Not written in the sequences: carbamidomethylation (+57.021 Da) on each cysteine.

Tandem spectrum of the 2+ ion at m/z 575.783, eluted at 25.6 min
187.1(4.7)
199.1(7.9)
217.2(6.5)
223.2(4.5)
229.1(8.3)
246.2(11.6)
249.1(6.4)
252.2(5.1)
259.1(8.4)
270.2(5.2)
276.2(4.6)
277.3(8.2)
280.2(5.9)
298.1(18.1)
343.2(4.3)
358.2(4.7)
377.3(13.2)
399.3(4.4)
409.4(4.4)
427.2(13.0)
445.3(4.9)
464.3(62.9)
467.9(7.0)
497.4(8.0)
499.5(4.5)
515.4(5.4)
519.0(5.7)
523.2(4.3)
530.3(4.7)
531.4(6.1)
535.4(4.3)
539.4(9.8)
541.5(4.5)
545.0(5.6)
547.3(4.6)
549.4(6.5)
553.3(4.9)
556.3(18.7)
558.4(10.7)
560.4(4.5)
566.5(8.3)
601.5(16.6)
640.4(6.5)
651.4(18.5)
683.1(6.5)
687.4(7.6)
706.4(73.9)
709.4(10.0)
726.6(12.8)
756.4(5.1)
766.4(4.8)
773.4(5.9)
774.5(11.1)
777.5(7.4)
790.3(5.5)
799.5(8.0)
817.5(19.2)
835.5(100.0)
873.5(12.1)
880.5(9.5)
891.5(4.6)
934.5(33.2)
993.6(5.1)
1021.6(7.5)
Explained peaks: 835.5 y7 | 706.4 y6 | 464.3 y4 | 934.5 y8 | 817.5 y7-H2O | 556.3 b5-H2O | 298.1 b3-H2O | 377.3 y3 | 427.2 b4-H2O | 774.5 b7 | 259.1 y2-NH3 | 199.1 b2-H2O | 687.4 b6 | 1021.6 y9 | 467.9 y8++ | 217.2 b2 | 756.4 b7-H2O | 445.3 b4 | 276.2 y2
Call: ESVEELSTTR
Match confidence: 0.99
Modifications: none | Formula: C46H79N13O21 | Intensity explained: 57% | Cleavages seen: 7 of 9 | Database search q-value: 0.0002 | Observed mass: 1149.551 Da | Residues whose order the peaks leave open: E5-L6, T9-R10

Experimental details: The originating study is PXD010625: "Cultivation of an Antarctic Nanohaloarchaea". Peptides were generated by digestion with trypsin. MS/MS acquired on Orbitrap Fusion Lumos. The fragment scans are low resolution (about ±0.5 m/z).